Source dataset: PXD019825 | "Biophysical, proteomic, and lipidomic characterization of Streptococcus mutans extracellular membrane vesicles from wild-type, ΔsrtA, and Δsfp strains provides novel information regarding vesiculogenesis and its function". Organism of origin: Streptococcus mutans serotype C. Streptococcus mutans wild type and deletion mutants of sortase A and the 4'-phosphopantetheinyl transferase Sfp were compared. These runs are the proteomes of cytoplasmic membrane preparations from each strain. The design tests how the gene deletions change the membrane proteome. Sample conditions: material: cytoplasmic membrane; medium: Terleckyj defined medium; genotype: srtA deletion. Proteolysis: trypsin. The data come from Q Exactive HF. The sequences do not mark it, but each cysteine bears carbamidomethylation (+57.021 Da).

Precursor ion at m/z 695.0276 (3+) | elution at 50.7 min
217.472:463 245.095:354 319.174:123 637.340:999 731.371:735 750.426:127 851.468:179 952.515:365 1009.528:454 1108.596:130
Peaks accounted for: 637.340 -> y5+, 319.174 -> y5++, 750.426 -> y6+, 851.468 -> y7+, 952.515 -> y8+, 1009.528 -> y9+, 1108.596 -> y10+, 731.371 -> b6+, 245.095 -> internal PM(+15.99)
Possible sequences:
#1 KNM(+15.99)IEVPM(+15.99)VGTTIPHEVR [90%]
Modifications: oxidation on M3 and oxidation on M8
Molecular formula: C89H151N25O28S2
Mass error: +0.4 ppm
Share of listed intensity explained: 88%
Measured neutral mass: 2082.061 Da